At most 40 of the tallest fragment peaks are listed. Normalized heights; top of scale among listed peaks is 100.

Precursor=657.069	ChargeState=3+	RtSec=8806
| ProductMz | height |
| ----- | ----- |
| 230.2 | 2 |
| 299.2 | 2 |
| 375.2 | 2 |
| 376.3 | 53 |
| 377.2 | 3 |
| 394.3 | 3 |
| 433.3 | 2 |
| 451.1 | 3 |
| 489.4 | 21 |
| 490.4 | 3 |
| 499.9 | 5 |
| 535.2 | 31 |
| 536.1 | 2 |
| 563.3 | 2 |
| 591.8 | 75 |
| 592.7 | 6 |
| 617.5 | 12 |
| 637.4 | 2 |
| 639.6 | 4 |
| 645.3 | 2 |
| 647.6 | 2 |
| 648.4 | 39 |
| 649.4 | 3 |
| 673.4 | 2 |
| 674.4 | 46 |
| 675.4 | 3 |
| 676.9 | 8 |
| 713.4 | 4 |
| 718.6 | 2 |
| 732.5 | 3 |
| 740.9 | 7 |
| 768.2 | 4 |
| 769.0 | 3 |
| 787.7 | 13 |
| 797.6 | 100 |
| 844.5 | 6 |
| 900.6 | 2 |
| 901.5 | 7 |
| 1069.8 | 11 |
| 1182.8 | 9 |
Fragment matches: 376.3 = y1 +K[TMT6plex] | 489.4 = y2 +L | 617.5 = y3 +Q | 674.4 = y4 +G | 787.7 = y5 +I | 394.3 = y5^2 | 713.4 = b5 | 844.5 = b6 +M | 901.5 = b7 +G | 499.9 = b8^2 +P | 1069.8 = b9 +A | 1182.8 = b10 +L | 591.8 = b10^2 | 648.4 = b11^2 +I | 676.9 = b12^2 +G | 740.9 = b13^2 +Q | 797.6 = b14^2 +L | 639.6 = b11-H2O^2 | 535.2 = b9^2 or y8^2 | 377.2 = y1 M+1 | 490.4 = y2 M+1 | 675.4 = y4 M+1
Peptide: [TMT6plex]-LLGEAMGPALIGQLK[TMT6plex] (0.99)
Modifications: a TMT 6/10/11-plex tag on the N-terminus and a TMT 6/10/11-plex tag on K15
Molecular formula: C84[13C]8H159N19[15N]2O23S
Calculated monoisotopic mass: 1968.1847 Da
Backbone bonds with an ion: 10 of 14
Source protein: Narbonolide/10-deoxymethynolide synthase PikA1 (PAPYR_8948, A0ABQ8U9J5)
Residues whose order the peaks leave open: L1-A5

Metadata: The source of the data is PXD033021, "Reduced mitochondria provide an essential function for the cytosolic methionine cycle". Sample origin: Paratrimastix pyriformis. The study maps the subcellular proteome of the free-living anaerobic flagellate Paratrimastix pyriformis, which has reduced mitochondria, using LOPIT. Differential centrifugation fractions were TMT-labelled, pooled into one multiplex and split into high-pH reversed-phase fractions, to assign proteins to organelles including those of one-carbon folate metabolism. Sample conditions: material: cells; tmt channels: differential centrifugation subcellular fractions (LOPIT). Digestion: trypsin. Which instrument and fragmentation? Orbitrap Fusion and CID. Low-resolution MS/MS; allow 0.5 m/z on fragment masses.